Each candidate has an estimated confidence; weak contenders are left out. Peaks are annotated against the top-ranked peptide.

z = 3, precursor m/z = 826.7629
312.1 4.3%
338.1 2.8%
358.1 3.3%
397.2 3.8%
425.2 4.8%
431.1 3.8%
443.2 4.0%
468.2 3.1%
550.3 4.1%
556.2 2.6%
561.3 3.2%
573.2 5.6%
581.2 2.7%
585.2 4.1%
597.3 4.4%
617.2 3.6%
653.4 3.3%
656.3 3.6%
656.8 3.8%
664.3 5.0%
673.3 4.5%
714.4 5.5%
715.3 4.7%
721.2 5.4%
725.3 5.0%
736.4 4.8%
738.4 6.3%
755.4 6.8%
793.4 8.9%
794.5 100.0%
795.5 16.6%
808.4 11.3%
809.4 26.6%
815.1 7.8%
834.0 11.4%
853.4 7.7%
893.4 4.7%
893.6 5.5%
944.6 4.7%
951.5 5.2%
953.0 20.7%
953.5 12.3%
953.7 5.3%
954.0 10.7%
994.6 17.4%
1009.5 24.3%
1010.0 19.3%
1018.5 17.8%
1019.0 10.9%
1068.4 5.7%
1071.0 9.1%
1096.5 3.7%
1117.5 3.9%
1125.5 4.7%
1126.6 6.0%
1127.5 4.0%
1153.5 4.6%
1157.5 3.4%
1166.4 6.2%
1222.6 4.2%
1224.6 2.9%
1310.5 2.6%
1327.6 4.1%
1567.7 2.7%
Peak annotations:
- y2, 338.1
- y4, 550.3
- y6, 794.5
- y7, 893.6
- y8, 994.6
- y19^2, 1018.5
- b4, 443.2
- b8, 853.4
- b16^2, 793.4
- b21^2, 1071.0
- y19-18^2, 1009.5
- b3-18, 312.1
- b4-18, 425.2
- b16-18, 1567.7
- b17-18^2, 834.0
- y6+i, 795.5
First choice: ESLLPELASAGEESATVPFLVYR (prob. 0.90)
Formula: C112H176N26O37 | Calculated monoisotopic mass: 2477.2690 Da | Backbone bonds with an ion: 7 of 22 | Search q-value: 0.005 | Neutral mass: 2477.267 Da | Order taken from the database: E1-L4, P5-A8, S9-A15, P18-F19, L20-V21, Y22-R23

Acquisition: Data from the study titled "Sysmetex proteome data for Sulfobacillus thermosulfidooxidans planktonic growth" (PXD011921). Conditions of this sample: organism: Sulfobacillus thermosulfidooxidans; strain: DSM 9293; genome: GCF_900176145.1; material: planktonic cells. Protein digestion was performed with trypsin. Instrument used: LTQ Orbitrap Elite. MS2 resolution: low (0.5 m/z tolerance).